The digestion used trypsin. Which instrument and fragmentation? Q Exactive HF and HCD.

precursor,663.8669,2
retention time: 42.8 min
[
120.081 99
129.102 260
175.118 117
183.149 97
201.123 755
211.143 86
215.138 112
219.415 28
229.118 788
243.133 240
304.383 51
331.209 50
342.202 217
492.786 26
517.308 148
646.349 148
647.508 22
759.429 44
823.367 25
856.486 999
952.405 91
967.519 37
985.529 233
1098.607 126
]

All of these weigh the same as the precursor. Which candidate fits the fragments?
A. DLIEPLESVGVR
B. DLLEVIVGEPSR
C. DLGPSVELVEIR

It's A: DLIEPLESVGVR. A count of matched b and y ions gives 10 for A, 6 for B and 3 for C.

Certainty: 0.99
Fragment ions: 175.118 y1, 183.149 internal-PL-28, 201.123 a2, 211.143 internal-PL, 215.138 internal-IE-28, 229.118 b2, 243.133 internal-IE, 331.209 y3, 342.202 b3, 517.308 y5, 646.349 y6, 759.429 y7, 856.486 y8, 967.519 y9-18, 985.529 y9, 1098.607 y10